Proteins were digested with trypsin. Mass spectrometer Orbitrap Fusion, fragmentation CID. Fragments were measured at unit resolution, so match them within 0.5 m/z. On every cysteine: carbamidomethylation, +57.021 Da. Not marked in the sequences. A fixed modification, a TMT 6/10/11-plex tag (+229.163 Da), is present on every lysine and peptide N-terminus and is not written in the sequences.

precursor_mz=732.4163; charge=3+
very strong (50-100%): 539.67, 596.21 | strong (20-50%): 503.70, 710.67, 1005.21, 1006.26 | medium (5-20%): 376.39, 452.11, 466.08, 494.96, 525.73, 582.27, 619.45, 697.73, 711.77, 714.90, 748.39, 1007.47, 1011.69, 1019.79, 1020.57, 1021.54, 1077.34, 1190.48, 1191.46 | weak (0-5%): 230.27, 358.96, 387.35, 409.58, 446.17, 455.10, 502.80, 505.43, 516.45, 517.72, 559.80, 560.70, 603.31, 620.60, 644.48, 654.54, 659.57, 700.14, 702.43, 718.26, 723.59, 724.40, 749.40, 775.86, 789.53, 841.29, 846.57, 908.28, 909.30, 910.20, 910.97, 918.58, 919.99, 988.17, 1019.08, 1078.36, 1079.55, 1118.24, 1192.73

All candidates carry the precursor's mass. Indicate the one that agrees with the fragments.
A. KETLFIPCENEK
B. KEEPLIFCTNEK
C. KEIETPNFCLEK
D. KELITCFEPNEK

A, peptide KETLFIPCENEK.

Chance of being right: 0.99
Assignments: b4^2 = 466.08, y6^2 = 503.70, b5^2 = 539.67, b6^2 = 596.21, b7^2 = 644.48, b8^2 = 724.40, y4 = 748.39, y4+i = 749.40, y5 = 908.28, y5+i = 909.30, y6 = 1005.21, y6+i = 1006.26, b6 = 1190.48, b6+i = 1191.46